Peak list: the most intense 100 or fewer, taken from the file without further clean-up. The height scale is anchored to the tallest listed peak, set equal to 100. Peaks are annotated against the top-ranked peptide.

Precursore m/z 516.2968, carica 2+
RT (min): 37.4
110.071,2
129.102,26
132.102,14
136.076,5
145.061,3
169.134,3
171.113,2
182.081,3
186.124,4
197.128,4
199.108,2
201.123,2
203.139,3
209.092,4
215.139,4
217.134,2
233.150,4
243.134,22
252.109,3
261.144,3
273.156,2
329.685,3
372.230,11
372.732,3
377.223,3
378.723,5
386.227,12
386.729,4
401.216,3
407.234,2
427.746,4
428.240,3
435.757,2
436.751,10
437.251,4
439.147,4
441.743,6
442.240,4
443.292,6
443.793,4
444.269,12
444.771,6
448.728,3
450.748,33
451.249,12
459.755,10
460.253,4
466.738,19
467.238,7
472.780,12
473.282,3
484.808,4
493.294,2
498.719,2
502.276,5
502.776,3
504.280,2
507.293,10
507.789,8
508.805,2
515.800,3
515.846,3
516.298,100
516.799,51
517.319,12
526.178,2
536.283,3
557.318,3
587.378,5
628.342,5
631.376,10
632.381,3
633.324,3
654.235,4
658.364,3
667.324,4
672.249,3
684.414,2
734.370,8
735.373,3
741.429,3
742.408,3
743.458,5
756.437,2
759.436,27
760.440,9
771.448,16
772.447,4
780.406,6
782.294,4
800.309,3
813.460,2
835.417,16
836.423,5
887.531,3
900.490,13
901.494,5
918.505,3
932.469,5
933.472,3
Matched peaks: y(1) 132.102, y(2) 261.144, y(5) 631.376, y(6) 759.436, y(7) 887.531, y(7)^2+ 444.269, y(8)^2+ 472.780, b(2) 145.061, b(3) 273.156, b(4) 401.216, b(5) 557.318, b(6) 658.364, b(6)^2+ 329.685, b(7) 771.448, b(7)^2+ 386.227, b(8) 900.490, b(8)^2+ 450.748, y(2)-18 243.134, y(6)-18 741.429, y(6)-17 742.408, y(7)-17^2+ 435.757, b(7)-18^2+ 377.223, b(8)-18^2+ 441.743, a(7) 743.458, prec-18^2+ 507.293, prec^2+ 516.298, int. GK 186.124, int. TL-18 197.128, int. TL 215.139, b(7)^2+ isotope 386.729, y(7)^2+ isotope 444.771, b(8)^2+ isotope 451.249, y(8)^2+ isotope 473.282, prec^2+ isotope 516.799, y(5) isotope 632.381, y(6) isotope 760.440, b(7) isotope 772.447, b(8) isotope 901.494
Hits:
- SGKQRTLEL [99%]
Modified residues: none | Error: +1.9 ppm | Matched intensity: 59% | Bond coverage: 8 of 8 | From protein: FYVE, RhoGEF and PH domain-containing protein 2 (FGD2, Q7Z6J4) | Location: 390-398 | Organism: Homo sapiens | Precursor neutral mass: 1030.579 Da | Residues whose order the peaks leave open: none

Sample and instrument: Sample organism: Homo sapiens. Sample details: extract: HLA-I bound peptides (immunoprecipitation). The peptides were analyzed without enzymatic digestion. Precursors were fragmented using HCD; instrument: Orbitrap Fusion Lumos.